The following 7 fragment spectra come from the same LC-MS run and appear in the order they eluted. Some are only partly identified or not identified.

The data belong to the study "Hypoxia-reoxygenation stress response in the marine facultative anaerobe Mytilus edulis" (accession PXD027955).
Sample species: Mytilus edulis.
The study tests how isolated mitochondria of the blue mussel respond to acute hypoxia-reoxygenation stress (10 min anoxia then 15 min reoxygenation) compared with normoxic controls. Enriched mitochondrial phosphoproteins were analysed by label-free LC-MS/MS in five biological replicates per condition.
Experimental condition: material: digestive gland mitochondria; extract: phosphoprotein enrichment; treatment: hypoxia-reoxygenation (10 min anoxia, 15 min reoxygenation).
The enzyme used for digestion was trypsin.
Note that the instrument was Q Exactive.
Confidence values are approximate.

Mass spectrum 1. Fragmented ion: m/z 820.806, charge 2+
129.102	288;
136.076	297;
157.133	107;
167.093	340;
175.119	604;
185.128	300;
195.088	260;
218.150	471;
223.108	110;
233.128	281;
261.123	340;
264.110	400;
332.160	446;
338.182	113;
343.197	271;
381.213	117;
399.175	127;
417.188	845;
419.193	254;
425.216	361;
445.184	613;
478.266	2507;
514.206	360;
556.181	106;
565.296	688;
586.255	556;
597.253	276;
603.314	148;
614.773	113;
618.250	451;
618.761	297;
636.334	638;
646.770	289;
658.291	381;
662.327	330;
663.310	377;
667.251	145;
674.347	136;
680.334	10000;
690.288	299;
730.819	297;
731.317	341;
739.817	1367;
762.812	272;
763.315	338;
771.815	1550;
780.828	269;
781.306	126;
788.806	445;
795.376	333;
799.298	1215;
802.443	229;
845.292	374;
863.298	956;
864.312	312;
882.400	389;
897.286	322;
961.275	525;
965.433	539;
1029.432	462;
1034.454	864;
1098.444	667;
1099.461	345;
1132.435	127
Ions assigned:
136.076  imm(Y)
167.093  GH-CO internal
175.119  y1
195.088  GH internal
223.108  a2
338.182  y2
417.188  a4
425.216  y3
445.184  b4
514.206  b5-H3PO4
618.250  y11-H3PO4++
646.770  y12-H3PO4++
662.327  y6-H2O
663.310  y6-NH3
667.251  y11++
680.334  y6
690.288  y13-H3PO4++
771.815  p-H3PO4++
788.806  p-CH4SO++
795.376  y7
863.298  b8-H3PO4
882.400  y8
961.275  b8
965.433  y9-CH4SO
1029.432  y9
1098.444  y10-H3PO4
1132.435  y10-CH4SO
Best hit: YSGHS[Phospho]M[Oxidation]SDPGTSYR (confidence 99%)
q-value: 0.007
Source protein: Pyruvate dehydrogenase E1 component subunit alpha (MEDL_43508, A0A8S3THU1)
Position in protein: 283-296

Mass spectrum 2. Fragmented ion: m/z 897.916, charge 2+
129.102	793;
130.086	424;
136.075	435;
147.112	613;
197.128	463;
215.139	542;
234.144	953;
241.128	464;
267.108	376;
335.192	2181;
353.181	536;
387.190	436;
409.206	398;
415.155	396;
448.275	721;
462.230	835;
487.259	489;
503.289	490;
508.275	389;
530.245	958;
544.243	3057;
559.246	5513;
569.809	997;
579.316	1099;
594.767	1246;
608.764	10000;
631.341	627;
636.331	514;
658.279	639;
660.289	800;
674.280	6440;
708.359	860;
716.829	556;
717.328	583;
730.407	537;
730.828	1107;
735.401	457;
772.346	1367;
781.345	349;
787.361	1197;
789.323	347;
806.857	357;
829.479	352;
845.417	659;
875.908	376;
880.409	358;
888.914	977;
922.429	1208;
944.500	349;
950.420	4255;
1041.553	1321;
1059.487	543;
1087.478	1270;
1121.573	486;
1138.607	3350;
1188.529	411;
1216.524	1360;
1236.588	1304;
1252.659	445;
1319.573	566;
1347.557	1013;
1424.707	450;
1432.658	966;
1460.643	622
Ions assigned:
129.102  y1-H2O
130.086  y1-NH3
136.075  imm(Y)
147.112  y1
197.128  IT-H2O internal
215.139  IT internal
234.144  y2
241.128  b2-NH3
267.108  HE internal
335.192  y3
448.275  y4
544.243  b9++
559.246  b5
579.316  y5
608.764  b10++
708.359  y6
730.828  b12++
772.346  b13-H2O++
781.345  b13++
787.361  b7
845.417  y7
888.914  p-H2O++
922.429  a8
950.420  b8
1059.487  a9
1087.478  b9
1121.573  y9
1188.529  a10
1216.524  b10
1236.588  y10
1319.573  a11
1347.557  b11
1432.658  a12
1460.643  b12
Best hit: TREGN[Deamidated]DLYHEMITSK (confidence 99%)
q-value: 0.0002

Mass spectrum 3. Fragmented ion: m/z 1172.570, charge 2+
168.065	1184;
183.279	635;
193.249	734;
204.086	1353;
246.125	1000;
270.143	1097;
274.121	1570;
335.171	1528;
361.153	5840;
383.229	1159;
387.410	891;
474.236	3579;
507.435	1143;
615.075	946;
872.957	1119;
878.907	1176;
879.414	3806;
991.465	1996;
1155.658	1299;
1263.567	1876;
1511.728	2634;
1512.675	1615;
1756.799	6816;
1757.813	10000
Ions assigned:
246.125  C[Carbamidomethyl]L-CO internal
274.121  C[Carbamidomethyl]L internal
335.171  y3
361.153  b3
474.236  b4
878.907  y18++
879.414  y18++ M+1
991.465  y10
1263.567  y13
1756.799  y18
1757.813  y18 M+1
Best hit: TVC[Carbamidomethyl]LIPTSAHGTNPASAQMAGMK as its M+1 isotope (confidence 90%)
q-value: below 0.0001
Source protein: Glycine cleavage system P protein (MEDL_18607, A0A8S3R8L1)
Position in protein: 625-647

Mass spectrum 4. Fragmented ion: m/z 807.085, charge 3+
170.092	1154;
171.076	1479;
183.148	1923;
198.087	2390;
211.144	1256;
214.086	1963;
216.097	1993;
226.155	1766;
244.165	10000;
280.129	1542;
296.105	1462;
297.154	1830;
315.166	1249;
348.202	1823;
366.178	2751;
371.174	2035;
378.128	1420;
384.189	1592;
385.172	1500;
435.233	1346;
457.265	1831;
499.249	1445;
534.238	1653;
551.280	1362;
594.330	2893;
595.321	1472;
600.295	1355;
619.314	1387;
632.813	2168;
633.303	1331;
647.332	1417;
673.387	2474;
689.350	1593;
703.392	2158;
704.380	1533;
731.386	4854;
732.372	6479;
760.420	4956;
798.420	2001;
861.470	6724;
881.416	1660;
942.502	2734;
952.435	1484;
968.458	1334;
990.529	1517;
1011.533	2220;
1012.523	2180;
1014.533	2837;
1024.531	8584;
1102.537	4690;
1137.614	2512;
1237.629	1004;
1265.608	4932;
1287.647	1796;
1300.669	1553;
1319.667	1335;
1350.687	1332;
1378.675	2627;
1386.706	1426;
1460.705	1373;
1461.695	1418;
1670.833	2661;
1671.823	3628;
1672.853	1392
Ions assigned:
183.148  PL-CO internal
198.087  b2-H2O
211.144  PL internal
216.097  b2
226.155  y2-H2O
244.165  y2
297.154  b3-H2O
315.166  b3
348.202  PLH internal
371.174  PIC[Carbamidomethyl] internal
384.189  b4-H2O
385.172  b4-NH3
435.233  SPLH internal
499.249  b5
534.238  PIC[Carbamidomethyl]Y internal
551.280  b10-H2O++
594.330  b6-H2O
632.813  b11-H2O++
633.303  b11-NH3++
673.387  y7
689.350  b12-H2O++
731.386  b7-H2O
732.372  b7-NH3
760.420  y8
861.470  y9
942.502  b9-NH3
1024.531  y10
1102.537  b10-NH3
1137.614  y11
1265.608  b11-NH3
1300.669  y12
1378.675  b12-NH3
1460.705  y13
1670.833  y15
1671.823  y15 M+1
Best hit: QSVSPLHPIC[Carbamidomethyl]YIYTSGTTGLPK (confidence 99%)
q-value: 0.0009
Source protein: long-chain-fatty-acid--CoA ligase (MEDL_45892, A0A8S3TI71)
Position in protein: 214-235

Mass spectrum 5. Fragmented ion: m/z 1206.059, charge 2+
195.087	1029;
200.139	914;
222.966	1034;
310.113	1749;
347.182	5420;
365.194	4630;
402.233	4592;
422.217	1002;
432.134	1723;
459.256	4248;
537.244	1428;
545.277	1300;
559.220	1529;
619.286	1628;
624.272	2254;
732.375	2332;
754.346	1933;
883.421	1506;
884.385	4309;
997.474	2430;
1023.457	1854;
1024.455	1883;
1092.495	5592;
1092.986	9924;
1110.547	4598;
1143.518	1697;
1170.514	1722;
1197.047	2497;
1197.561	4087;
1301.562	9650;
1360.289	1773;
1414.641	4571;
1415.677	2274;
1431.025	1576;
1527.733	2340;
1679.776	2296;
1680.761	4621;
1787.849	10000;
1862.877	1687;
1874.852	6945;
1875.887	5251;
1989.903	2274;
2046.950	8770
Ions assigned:
195.087  HG internal
200.139  a2
310.113  HGD internal
347.182  b3-H2O
365.194  b3
402.233  y4
422.217  b4
459.256  y5
537.244  b5
619.286  y6
624.272  b6
732.375  y7
884.385  b8
997.474  b9
1023.457  y10
1024.455  y10 M+1
1092.495  y20++
1092.986  y20++ M+1
1110.547  b10
1170.514  y11
1197.047  p-H2O++
1197.561  p-NH3++
1301.562  y12
1414.641  y13
1527.733  y14
1679.776  b15
1787.849  y16
1874.852  y17
1989.903  y18
2046.950  y19
Best hit: NLHGDSPYLIMFGPDIC[Carbamidomethyl]GPGTK with a sodium ion in place of a proton (+21.982 Da); the site is not settled (confidence 90%)

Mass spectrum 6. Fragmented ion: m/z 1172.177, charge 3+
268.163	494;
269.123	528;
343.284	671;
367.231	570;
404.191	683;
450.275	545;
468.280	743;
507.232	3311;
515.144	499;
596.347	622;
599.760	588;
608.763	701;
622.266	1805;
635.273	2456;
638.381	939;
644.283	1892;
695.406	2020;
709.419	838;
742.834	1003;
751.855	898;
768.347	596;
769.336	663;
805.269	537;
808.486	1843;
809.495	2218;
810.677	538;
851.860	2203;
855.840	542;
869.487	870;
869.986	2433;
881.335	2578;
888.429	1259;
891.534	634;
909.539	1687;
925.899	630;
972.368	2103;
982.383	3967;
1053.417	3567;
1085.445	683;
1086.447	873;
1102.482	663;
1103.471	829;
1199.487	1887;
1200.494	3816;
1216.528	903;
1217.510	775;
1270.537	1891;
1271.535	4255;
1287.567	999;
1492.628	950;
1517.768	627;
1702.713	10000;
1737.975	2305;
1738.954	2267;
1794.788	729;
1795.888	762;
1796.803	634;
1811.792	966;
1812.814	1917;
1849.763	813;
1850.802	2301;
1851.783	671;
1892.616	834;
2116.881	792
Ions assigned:
269.123  PNG internal
507.232  y4
599.760  b11-H2O++
608.763  b11++
622.266  y5
635.273  b12-H2O++
644.283  b12++
742.834  b14-NH3++
769.336  b7-H2O
851.860  y16++
881.335  y8
972.368  b9-NH3
982.383  y9
1053.417  y10
1085.445  b10-NH3
1086.447  b10-NH3 M+1
1102.482  b10
1199.487  b11-NH3
1200.494  y11
1216.528  b11
1270.537  b12-NH3
1271.535  y12
1287.567  b12
1702.713  y16
1794.788  b16-NH3
1811.792  b16
1849.763  y17
Best hit: QTFSGHESDINAITYFPNGYAFATGSDDATC[Carbamidomethyl]R as its M+1 isotope (confidence 60%)

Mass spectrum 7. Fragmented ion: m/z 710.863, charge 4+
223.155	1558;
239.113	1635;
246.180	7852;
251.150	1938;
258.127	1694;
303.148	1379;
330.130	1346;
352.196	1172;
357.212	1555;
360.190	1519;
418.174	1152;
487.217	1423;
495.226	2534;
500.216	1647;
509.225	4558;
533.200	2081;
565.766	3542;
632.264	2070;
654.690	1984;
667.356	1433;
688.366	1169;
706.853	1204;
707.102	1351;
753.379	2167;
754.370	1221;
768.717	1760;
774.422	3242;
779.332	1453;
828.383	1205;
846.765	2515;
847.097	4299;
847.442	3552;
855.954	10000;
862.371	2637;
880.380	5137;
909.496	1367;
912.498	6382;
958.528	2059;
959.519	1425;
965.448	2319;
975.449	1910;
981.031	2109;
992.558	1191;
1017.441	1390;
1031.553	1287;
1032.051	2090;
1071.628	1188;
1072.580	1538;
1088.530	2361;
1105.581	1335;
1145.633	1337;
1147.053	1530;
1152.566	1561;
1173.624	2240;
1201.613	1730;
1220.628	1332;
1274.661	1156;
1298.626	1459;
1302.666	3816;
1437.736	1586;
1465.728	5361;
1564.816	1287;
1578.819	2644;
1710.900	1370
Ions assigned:
223.155  HL-CO internal
239.113  TH internal
246.180  y2
251.150  HL internal
303.148  b2
330.130  DDV internal
352.196  THL internal
357.212  y3-H2O
418.174  b3
500.216  b8-H2O++
509.225  b8++
533.200  b4
565.766  b9++
632.264  b5
667.356  y11++
753.379  y6
754.370  b12++
774.422  y13++
779.332  b6
846.765  y21+++
847.097  y21+++ M+1
847.442  y14-NH3++
855.954  y14++
862.371  b7-H2O
880.380  b7
912.498  y15++
965.448  y8
981.031  y16++
1017.441  b8
1031.553  y17++
1032.051  y17++ M+1
1220.628  y10
1710.900  y14
Best hit: C[Propionamide]KDDVFTHLYTLIVRPDNTYEVK (confidence 75%)